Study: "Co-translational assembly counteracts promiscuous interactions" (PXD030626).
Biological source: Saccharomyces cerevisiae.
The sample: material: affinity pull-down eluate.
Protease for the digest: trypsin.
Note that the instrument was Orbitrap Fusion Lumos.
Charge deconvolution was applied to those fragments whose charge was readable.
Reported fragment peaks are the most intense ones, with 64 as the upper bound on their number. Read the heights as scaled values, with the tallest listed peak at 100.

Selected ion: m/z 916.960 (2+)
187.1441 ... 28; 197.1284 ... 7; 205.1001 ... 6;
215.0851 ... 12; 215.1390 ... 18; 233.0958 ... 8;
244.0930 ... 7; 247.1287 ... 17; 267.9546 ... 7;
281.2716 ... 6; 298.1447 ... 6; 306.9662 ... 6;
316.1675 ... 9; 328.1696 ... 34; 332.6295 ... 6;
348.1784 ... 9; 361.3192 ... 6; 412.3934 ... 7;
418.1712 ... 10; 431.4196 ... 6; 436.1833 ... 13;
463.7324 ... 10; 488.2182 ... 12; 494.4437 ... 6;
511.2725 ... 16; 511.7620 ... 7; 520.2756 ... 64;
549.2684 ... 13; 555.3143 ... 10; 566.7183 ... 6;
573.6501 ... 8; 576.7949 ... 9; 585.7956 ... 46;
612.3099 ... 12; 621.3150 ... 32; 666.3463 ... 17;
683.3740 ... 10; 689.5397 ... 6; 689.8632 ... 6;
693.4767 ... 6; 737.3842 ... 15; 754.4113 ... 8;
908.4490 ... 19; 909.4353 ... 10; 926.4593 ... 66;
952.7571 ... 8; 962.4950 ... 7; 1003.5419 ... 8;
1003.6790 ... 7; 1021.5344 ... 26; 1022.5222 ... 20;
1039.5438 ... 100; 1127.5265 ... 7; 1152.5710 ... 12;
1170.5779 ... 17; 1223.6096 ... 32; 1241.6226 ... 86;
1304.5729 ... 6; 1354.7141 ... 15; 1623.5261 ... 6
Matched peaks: 247.1287 = y2 +LD, 348.1784 = y3 +T, 683.3740 = b7, 754.4113 = b8 +A, 926.4593 = b10 +GD, 1039.5438 = b11 +I, 1170.5779 = b12 +M, 1241.6226 = b13 +A, 1354.7141 = b14 +I, 666.3463 = b7-NH3, 737.3842 = b8-NH3, 909.4353 = b10-NH3, 1021.5344 = b11-H2O, 1022.5222 = b11-NH3, 1152.5710 = b12-H2O, 1223.6096 = b13-H2O, 908.4490 = parent-NH3 2+, 187.1441 = internal TI-CO, 197.1284 = internal TI-H2O, 205.1001 = internal MT-CO, 215.0851 = internal MT-H2O, 215.1390 = internal TI, 233.0958 = internal MT, 244.0930 = internal AGD, 316.1675 = internal IMA, 555.3143 = internal PGSTIV
Top candidate: QPGSTIVAGDIMAIMTLD
Certainty: confident, 99%
Theoretical neutral mass: 1831.9060 Da
Intensity explained: 58%
Source protein: Acetyl-CoA carboxylase (ACC1, Q00955)
Measured neutral mass: 1831.905 Da
Termini: one end was not made by the enzyme
Residues whose order the peaks leave open: Q1-V7, G9-D10, L17-D18